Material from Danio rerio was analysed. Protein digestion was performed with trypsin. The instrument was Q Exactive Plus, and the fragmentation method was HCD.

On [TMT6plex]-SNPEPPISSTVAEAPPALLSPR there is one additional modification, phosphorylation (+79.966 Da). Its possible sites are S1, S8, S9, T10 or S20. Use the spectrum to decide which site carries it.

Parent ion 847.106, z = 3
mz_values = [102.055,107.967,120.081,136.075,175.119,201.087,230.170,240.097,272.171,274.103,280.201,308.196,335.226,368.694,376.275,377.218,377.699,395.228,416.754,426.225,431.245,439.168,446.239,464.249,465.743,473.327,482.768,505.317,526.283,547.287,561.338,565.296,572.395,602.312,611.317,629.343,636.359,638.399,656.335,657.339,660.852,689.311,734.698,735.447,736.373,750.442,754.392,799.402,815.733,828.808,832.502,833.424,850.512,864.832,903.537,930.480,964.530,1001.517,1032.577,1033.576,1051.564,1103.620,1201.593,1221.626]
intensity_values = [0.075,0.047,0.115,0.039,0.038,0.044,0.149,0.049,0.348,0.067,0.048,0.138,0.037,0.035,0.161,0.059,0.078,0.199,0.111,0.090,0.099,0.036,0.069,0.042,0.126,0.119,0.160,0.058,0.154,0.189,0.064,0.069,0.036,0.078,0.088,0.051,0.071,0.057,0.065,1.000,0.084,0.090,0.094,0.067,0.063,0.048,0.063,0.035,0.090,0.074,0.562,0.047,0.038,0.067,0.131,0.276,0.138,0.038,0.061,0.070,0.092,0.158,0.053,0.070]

It sits on S20: [TMT6plex]-SNPEPPISSTVAEAPPALLS[Phospho]PR. Checked against y8²⁺ at 465.743, y8 at 930.480 and y11 at 1201.593: S20 fits, no fit for T10. It is S20, and not S9, that fits y8²⁺ at 465.743, y8 at 930.480 and y11 at 1201.593. S20 fits y8²⁺ at 465.743, y8 at 930.480 and b8 at 1051.564; the alternative, S8, fails to.

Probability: 99%
Peak identities: [(102.055, "imm. E"), (175.119, "y1"), (201.087, "internal-AE"), (230.170, "whole tag"), (272.171, "y2"), (308.196, "internal-PPI"), (368.694, "y6²⁺"), (395.228, "internal-PPIS"), (416.754, "y8-H3PO4²⁺"), (431.245, "b2"), (439.168, "y3"), (465.743, "y8²⁺"), (629.343, "a4"), (638.399, "y6-H3PO4"), (657.339, "b4"), (735.447, "y7-H3PO4"), (736.373, "y6"), (754.392, "b5"), (832.502, "y8-H3PO4"), (833.424, "y7"), (903.537, "y9-H3PO4"), (930.480, "y8"), (964.530, "b7"), (1001.517, "y9"), (1032.577, "y10-H3PO4"), (1033.576, "y10-H3PO4+i"), (1051.564, "b8"), (1103.620, "y11-H3PO4"), (1201.593, "y11"), (1221.626, "b10-H2O")]